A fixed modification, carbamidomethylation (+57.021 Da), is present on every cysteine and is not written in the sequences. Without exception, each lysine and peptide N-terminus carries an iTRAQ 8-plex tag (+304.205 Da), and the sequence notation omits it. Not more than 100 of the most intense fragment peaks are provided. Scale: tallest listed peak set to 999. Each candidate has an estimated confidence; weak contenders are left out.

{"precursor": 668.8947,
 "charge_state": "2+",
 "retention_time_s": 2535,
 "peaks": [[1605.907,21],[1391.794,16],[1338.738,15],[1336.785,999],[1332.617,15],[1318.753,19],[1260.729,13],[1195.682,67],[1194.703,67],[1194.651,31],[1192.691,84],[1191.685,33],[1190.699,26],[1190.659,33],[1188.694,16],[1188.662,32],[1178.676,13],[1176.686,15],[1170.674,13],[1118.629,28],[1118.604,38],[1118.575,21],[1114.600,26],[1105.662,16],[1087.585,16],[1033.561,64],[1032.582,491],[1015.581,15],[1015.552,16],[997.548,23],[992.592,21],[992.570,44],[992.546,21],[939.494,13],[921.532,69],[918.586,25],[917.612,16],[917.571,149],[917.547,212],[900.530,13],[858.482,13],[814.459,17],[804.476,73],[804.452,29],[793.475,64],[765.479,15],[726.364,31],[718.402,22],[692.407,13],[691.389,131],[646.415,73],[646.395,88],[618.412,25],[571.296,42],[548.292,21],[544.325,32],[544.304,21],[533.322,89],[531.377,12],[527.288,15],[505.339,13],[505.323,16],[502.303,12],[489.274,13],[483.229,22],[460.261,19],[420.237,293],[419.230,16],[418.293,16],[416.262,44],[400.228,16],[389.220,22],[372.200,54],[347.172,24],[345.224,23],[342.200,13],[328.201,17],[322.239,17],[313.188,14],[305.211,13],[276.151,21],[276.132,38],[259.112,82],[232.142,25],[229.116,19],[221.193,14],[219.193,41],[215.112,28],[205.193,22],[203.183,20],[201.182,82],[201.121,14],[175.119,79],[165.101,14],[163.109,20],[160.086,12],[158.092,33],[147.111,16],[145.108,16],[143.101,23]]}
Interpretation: DLLFQALGR - 99%
PTMs: only the fixed ones | Chemical formula: C54[13C]7H101N16[15N]O16 | Error: -5.2 ppm | Explained intensity: 50% | Source protein: Phenylalanine--tRNA ligase beta subunit (Farsb, Q9WUA2) | Measured neutral mass: 1335.775 Da | Stretches of unproven order: none
Peak labels: prec 1336.79, b1 420.24, y8 917.55, y6 691.39, b2 533.32, y1 175.12, b3 646.42, y7 804.48, b5 921.53, b4 793.48, b6 992.57, y4 416.26, y1-17 158.09, y5 544.33, y2-17 215.11, y2 232.14, a3 618.41, int. FQA 347.17, y3 345.22, int. LFQ 389.22, y3-17 328.20, a2 505.32, b7 1105.66, a4 765.48, y5-17 527.29, int. QAL 313.19, tag ion 305.21, y8-17 900.53, int. LLFQ 502.30

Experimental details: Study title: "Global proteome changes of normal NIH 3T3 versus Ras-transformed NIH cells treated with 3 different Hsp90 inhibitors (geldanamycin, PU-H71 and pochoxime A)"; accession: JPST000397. Species of origin: Mus musculus. Proteins were subjected to digestion with trypsin. Measurements were performed with TripleTOF 5600 as the instrument.